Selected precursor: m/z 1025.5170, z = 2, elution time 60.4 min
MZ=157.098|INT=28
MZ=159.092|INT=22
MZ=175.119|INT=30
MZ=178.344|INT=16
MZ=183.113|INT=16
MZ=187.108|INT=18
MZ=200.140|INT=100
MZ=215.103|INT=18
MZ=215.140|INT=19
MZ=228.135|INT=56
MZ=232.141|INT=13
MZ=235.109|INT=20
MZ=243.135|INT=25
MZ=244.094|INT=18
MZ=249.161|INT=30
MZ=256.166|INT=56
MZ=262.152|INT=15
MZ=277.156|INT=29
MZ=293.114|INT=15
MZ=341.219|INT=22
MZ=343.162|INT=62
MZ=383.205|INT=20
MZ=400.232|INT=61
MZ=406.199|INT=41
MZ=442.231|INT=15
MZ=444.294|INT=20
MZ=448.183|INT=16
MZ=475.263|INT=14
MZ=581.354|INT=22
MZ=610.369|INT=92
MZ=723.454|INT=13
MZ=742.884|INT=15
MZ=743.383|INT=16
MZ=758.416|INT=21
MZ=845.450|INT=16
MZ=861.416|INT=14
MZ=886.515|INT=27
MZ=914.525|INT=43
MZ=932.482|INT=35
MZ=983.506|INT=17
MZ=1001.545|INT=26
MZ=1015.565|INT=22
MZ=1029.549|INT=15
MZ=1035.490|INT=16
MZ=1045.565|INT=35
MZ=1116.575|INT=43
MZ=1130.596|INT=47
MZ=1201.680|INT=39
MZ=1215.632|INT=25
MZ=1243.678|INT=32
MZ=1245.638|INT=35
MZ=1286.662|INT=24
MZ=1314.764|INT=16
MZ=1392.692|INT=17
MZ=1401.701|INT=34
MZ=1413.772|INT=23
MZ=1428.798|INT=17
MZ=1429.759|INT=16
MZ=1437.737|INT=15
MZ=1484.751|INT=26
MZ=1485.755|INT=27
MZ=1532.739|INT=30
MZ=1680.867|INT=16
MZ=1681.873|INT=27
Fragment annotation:
* 175.119 = y1+ +R
* 475.263 = y4+ +AQT
* 1015.565 = y8+
* 1130.596 = y9+ +D
* 1243.678 = y10+ +I
* 1413.772 = y12+ +GI
* 235.109 = b2+ +YA
* 1035.490 = b9+
* 159.092 = imm W
Best candidate: YAIEC(cam)GIIDQWLLAQTR
Confidence: 0.65
Precursor neutral mass: 2049.019 Da

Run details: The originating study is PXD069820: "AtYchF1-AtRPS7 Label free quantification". The specimen is from Arabidopsis thaliana. Conditions of this sample: material: whole seedlings; time: 11 days old. Cleavage enzyme: trypsin. How were the spectra acquired? On Orbitrap Fusion Lumos, using HCD.